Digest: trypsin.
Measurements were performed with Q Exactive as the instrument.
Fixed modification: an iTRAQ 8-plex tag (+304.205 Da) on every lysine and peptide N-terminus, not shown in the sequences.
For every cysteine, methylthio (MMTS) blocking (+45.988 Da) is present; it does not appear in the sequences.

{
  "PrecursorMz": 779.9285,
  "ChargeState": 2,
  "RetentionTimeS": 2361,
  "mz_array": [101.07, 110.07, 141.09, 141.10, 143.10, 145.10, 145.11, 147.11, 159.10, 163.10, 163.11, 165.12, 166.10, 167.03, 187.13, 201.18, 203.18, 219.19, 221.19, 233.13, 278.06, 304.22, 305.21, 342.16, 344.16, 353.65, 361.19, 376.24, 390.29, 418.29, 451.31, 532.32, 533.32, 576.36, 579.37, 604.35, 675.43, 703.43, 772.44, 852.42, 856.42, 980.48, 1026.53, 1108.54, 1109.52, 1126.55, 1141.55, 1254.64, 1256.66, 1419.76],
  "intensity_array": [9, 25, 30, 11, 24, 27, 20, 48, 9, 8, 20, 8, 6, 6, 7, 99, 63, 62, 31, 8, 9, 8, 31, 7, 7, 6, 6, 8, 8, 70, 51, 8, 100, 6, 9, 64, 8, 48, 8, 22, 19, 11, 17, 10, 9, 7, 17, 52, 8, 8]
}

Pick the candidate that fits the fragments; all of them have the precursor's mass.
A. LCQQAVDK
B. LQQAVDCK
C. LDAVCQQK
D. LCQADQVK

C: LDAVCQQK.

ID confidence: very strong, 99%
Fragment assignments:
  533.32 b2
  418.29 b1
  604.35 b3
  451.31 y1
  703.43 b4
  852.42 b5
  856.42 y4
  1141.55 y7
  1026.53 y6
  980.48 b6
  1108.54 b7
  579.37 y2
  101.07 imm(Q)
  675.43 a4
  390.29 a1
  576.36 a3